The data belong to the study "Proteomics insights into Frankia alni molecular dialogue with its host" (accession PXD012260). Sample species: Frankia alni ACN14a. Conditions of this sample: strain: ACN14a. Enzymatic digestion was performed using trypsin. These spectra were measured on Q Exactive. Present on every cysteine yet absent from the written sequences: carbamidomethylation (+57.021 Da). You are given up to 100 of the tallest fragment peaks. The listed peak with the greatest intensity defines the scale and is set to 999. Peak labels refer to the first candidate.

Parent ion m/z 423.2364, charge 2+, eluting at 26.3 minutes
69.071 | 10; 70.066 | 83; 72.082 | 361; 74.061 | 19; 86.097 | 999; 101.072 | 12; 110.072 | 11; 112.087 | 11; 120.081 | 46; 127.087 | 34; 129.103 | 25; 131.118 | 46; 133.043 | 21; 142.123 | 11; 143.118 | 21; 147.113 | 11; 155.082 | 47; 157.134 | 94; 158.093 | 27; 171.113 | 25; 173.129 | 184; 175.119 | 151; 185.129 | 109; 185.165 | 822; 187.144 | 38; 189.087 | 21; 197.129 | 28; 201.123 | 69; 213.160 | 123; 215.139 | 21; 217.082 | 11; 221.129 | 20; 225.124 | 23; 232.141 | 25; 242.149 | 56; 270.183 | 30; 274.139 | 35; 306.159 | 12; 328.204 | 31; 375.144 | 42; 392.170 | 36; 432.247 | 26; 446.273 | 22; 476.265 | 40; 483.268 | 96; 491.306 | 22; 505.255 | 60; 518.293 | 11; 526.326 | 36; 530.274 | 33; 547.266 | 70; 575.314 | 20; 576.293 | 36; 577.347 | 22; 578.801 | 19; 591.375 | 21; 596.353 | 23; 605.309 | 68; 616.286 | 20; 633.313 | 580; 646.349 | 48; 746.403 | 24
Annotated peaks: 175.119 (y1), 232.141 (y2), 392.170 (y3), 505.255 (y4), 576.293 (y5), 633.313 (y6), 746.403 (y7), 213.160 (b2), 270.183 (b3), 158.093 (y1-NH3), 375.144 (y3-NH3), 616.286 (y6-NH3), 185.165 (a2), 143.118 (int(IG-CO)), 157.134 (int(AL-CO)), 171.113 (int(IG)), 185.129 (int(AL)), 242.149 (int(IGA)), 72.082 (immonium V), 86.097 (immonium L/I), 112.087 (immonium R-NH3), 133.043 (immonium C(cam))
Candidate sequences:
* VIGALCGR, confident, 99%
Chemical formula: C35H64N12O10S
Calculated monoisotopic mass: 844.4589 Da
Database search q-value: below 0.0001
Protein's organism: Frankia alni
Measured neutral mass: 844.458 Da
Order not shown by the fragments: none